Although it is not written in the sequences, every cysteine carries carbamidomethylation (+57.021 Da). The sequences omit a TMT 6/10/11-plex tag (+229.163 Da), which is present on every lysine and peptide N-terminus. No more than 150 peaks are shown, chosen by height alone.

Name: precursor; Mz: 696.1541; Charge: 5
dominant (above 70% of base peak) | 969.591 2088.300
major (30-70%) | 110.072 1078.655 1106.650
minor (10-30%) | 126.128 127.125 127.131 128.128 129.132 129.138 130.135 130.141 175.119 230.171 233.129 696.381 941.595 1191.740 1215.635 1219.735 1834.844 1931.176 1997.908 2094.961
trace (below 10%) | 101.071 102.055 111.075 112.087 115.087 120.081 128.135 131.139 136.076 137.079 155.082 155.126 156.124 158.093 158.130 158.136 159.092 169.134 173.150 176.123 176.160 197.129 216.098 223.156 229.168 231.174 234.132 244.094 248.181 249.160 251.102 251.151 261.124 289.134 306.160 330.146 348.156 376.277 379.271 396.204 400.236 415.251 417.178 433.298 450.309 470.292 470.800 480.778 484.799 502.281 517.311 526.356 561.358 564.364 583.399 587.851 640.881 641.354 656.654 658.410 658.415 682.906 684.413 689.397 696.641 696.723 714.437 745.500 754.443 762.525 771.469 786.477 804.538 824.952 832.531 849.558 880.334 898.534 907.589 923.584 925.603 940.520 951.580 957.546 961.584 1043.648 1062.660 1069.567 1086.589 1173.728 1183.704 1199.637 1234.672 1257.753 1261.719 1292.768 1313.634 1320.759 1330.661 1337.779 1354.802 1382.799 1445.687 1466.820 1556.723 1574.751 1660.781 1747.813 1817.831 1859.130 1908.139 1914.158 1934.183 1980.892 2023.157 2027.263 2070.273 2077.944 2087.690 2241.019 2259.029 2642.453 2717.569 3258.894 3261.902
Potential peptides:
* SKASHHIYPYSSSQDDEEWLRPVMR	99%
Modified residues: only the fixed ones; Molecular formula: C148[13C]8H236N40[15N]2O46S; Theoretical neutral mass: 3475.7349 Da; Error: -0.2 ppm; Protein match: SWI/SNF complex subunit SMARCC1 (SMARCC1, Q92922); Position in protein: 200-224; Measured neutral mass: 3475.734 Da
Fragment annotation: 101.071 [imm Q]; 102.055 [imm E]; 110.072 [imm H]; 111.075 [imm H 13C]; 112.087 [imm R-NH3]; 126.128 [reporter]; 127.125 [reporter]; 127.131 [reporter]; 128.128 [reporter]; 128.135 [reporter]; 129.132 [reporter]; 129.138 [reporter]; 130.135 [reporter]; 130.141 [reporter]; 131.139 [reporter]; 136.076 [imm Y]; 137.079 [imm Y 13C]; 158.093 [y_1-NH3]; 159.092 [imm W]; 169.134 [PV-CO internal]; 175.119 [y_1]; 176.123 [y_1 13C]; 197.129 [PV internal]; 216.098 [SQ internal]; 223.156 [HI-CO internal]; 230.171 [whole tag]; 231.174 [whole tag 13C]; 233.129 [YP-CO internal]; 234.132 [YP-CO internal 13C]; 244.094 [QD internal]; 251.102 [YS internal]; 251.151 [HI internal]; 261.124 [YP internal]; 289.134 [y_2-NH3]; 306.160 [y_2]; 330.146 [PYS-H2O internal]; 348.156 [PYS internal]; 502.281 [y_4]; 641.354 [y_5-NH3]; 745.500 [b_3]; 754.443 [y_6-NH3]; 771.469 [y_6]; 804.538 [a_4]; 832.531 [b_4]; 940.520 [y_7-NH3]; 941.595 [a_5]; 951.580 [b_5-H2O]; 957.546 [y_7]; 969.591 [b_5]; 1069.567 [y_8-NH3]; 1078.655 [a_6]; 1086.589 [y_8]; 1106.650 [b_6]; 1191.740 [a_7]; 1215.635 [y_9]; 1219.735 [b_7]; 1313.634 [y_10-NH3]; 1330.661 [y_10]; 1354.802 [a_8]; 1382.799 [b_8]; 1445.687 [y_11]; 1556.723 [y_12-NH3]; 1660.781 [y_13]; 1747.813 [y_14]; 1817.831 [y_15-NH3]; 1834.844 [y_15]; 1980.892 [y_16-NH3]; 1997.908 [y_16]; 2077.944 [y_17-NH3]; 2094.961 [y_17]

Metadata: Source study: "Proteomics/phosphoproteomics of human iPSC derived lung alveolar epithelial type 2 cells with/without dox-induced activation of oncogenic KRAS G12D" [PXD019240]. Origin (species): Homo sapiens. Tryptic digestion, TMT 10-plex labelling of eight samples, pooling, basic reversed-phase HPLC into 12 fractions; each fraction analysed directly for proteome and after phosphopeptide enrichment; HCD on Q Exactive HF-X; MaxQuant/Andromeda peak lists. Conditions of this sample: strain: iPSC line with NKX2-1 GFP and SFTPC tdTomato reporters; material: iPSC-derived alveolar epithelial type 2 cells; genotype: doxycycline-inducible KRAS G12D in AAVS1; extract: whole proteome; tmt mix: doxycycline vs vehicle. The proteins underwent trypsin digestion. What were the spectra measured on? Q Exactive HF-X. Peaks come from MaxQuant's processed lists, in which most multiply charged fragments are given as 1+.